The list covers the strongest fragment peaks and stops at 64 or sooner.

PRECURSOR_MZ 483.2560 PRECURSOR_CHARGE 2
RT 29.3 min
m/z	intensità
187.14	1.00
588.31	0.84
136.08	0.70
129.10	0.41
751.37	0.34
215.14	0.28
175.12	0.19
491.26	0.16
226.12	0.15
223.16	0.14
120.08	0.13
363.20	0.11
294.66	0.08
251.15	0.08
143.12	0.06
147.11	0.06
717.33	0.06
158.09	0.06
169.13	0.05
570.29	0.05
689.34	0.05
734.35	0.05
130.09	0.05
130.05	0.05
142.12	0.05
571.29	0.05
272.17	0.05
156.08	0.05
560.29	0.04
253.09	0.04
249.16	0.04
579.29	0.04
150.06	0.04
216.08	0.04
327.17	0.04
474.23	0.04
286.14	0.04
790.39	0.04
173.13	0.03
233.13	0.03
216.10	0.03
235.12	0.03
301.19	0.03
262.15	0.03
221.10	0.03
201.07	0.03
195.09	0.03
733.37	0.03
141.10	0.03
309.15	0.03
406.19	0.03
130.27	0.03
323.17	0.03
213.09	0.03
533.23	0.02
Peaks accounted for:
* 136.08 = immonium Y
* 158.09 = y_1-NH3
* 175.12 = y_1
* 187.14 = a_2
* 215.14 = b_2
* 226.12 = int. PQ
* 262.15 = y_2
* 286.14 = y_5-NH3²⁺
* 294.66 = y_5²⁺
* 363.20 = y_3
* 474.23 = y_4-NH3
* 491.26 = y_4
* 570.29 = y_5-H2O
* 571.29 = y_5-NH3
* 588.31 = y_5
* 733.37 = y_6-H2O
* 734.35 = y_6-NH3
* 751.37 = y_6
Putative peptide: TLYPQTSR (confident, 99%)
Modifications: none
Elemental formula: C42H68N12O14
Mass error: -0.4 ppm
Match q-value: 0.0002
Measured neutral mass: 964.497 Da
Residues the ladder does not order: T1-L2

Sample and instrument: Conditions of this sample: material: conidial surface peptides (trypsin shaving); medium: potato dextrose agar. Peptides were produced with trypsin as the protease. Note that the instrument was Q Exactive HF.